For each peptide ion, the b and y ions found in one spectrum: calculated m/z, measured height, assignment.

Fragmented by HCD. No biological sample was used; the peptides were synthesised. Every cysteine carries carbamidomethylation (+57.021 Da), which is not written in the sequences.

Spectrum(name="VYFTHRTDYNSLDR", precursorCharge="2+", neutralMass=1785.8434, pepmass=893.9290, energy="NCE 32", peakList=[
    (175.119,1000,"y(1)"),
    (767.368,884,"y(6)"),
    (1020.490,813,"b(8)"),
    (1612.739,290,"b(13)"),
    (983.443,213,"y(8)"),
    (263.139,194,"b(2)"),
    (638.805,174,"y(10)++"),
    (649.302,91,"b(10)++"),
    (804.415,70,"b(6)"),
    (749.360,60,"b(12)++"),
    (490.262,59,"y(4)")
])

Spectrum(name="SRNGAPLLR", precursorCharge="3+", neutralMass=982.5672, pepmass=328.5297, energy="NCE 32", peakList=[
    (175.119,1000,"y(1)"),
    (498.340,701,"y(4)"),
    (415.205,591,"b(4)"),
    (401.287,399,"y(3)"),
    (288.203,299,"y(2)"),
    (486.242,219,"b(5)"),
    (249.674,121,"y(4)++"),
    (358.183,113,"b(3)"),
    (244.140,99,"b(2)"),
    (208.106,44,"b(4)++")
])

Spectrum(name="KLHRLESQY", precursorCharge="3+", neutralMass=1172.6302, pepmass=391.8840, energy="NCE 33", peakList=[
    (182.081,1000,"y(1)"),
    (432.756,584,"b(7)++"),
    (389.240,484,"b(6)++"),
    (777.473,120,"b(6)"),
    (324.719,102,"b(5)++"),
    (242.186,94,"b(2)"),
    (535.346,88,"b(4)"),
    (379.245,76,"b(3)"),
    (268.177,70,"b(4)++"),
    (496.785,60,"b(8)++"),
    (648.430,44,"b(5)"),
    (190.126,22,"b(3)++")
])

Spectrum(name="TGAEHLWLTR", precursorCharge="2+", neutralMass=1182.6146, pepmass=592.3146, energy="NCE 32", peakList=[
    (575.330,1000,"y(4)"),
    (175.119,967,"y(1)"),
    (688.414,878,"y(5)"),
    (825.473,693,"y(6)"),
    (413.240,672,"y(6)++"),
    (305.153,353,"b(6)++"),
    (541.791,349,"y(9)++"),
    (496.215,316,"b(5)"),
    (276.167,295,"y(2)"),
    (230.114,294,"b(3)"),
    (609.299,280,"b(6)"),
    (159.076,278,"b(2)"),
    (389.251,258,"y(3)"),
    (513.280,224,"y(8)++"),
    (954.516,163,"y(7)"),
    (477.761,156,"y(7)++"),
    (795.378,100,"b(7)"),
    (908.462,85,"b(8)"),
    (1025.553,79,"y(8)"),
    (359.156,77,"b(4)")
])